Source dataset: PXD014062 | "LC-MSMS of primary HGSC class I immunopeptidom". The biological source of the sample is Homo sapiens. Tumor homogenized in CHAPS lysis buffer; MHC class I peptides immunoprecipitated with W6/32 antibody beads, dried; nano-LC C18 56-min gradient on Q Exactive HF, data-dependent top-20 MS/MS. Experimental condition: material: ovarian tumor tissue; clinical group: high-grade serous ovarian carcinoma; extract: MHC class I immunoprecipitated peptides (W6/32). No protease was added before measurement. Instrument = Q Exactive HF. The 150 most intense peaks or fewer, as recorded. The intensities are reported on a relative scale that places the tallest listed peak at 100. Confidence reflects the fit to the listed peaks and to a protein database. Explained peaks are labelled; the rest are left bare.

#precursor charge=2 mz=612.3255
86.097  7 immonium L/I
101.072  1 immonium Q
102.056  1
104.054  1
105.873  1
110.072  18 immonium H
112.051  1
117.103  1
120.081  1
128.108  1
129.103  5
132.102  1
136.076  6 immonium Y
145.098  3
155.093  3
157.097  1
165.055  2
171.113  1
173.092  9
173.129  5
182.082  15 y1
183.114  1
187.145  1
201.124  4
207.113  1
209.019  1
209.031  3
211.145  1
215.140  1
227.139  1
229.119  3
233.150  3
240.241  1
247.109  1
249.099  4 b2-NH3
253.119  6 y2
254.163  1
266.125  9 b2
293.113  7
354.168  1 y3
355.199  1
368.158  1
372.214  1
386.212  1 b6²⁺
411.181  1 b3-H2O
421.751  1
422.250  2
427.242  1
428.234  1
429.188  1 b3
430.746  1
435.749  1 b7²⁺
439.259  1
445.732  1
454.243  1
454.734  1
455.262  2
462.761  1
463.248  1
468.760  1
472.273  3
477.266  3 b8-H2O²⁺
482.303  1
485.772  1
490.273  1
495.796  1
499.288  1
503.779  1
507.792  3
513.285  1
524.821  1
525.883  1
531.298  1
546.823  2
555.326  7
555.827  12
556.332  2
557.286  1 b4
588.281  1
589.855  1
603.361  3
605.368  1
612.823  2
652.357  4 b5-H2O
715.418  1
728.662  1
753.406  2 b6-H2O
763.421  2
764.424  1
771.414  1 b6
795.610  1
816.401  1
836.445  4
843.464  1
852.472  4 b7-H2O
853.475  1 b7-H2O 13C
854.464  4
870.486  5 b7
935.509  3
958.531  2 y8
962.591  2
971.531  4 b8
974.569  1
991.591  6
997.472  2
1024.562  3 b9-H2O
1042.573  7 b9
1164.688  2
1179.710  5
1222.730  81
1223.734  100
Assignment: HQYKLTVTAY (prob. 0.99)
Chemical formula: C57H86N14O16
Calculated monoisotopic mass: 1222.6346 Da
Precursor mass error: +1.5 ppm
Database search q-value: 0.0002
Protein: Calsyntenin-1 (CLSTN1, O94985)
Location: 231-240
Precursor neutral mass: 1222.636 Da